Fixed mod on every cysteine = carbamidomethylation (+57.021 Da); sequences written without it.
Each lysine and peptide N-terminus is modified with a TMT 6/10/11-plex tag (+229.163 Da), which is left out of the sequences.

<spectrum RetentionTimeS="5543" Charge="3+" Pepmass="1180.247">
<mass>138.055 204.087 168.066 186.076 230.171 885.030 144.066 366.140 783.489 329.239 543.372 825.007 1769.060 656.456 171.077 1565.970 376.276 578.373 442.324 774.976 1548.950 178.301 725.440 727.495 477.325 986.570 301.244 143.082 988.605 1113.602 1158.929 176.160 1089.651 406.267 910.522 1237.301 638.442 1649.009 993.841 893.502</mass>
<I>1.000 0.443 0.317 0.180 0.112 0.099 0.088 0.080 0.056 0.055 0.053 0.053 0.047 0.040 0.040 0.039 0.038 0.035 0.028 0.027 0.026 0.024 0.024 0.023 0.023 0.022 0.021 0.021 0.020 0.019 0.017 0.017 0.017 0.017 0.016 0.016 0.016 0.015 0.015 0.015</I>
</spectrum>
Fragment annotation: 138.055 HexNAc fragment oxonium, 144.066 HexNAc fragment oxonium, 168.066 HexNAc-2H2O oxonium, 186.076 HexNAc-H2O oxonium, 204.087 HexNAc oxonium, 230.171 intact tag, 301.244 a1, 329.239 b1, 366.140 HexHexNAc oxonium, 376.276 y1, 442.324 b2, 477.325 y2, 543.372 b3, 578.373 y3, 638.442 b4-H2O, 656.456 b4, 725.440 y4, 727.495 b5, 783.489 Y0^2, 885.030 Y1^2, 893.502 y6-NH3, 910.522 y6, 986.570 Y2^2, 988.605 b7, 1089.651 b8, 1565.970 Y0, 1769.060 Y1
Peptide candidates:
1) VLTLANFTTK plus an N-glycan near 1972 Da; its composition is open, taking the precursor as the M+1 isotope peak	90%

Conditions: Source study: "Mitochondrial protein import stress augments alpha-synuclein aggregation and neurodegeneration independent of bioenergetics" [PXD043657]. Organism of origin: Mus musculus. Conditions of this sample: material: spinal cord, Triton X-100 insoluble fraction; extract: 0.5% Triton X-100 insoluble fraction. Protein cleavage by trypsin. Recorded on Orbitrap Fusion Lumos.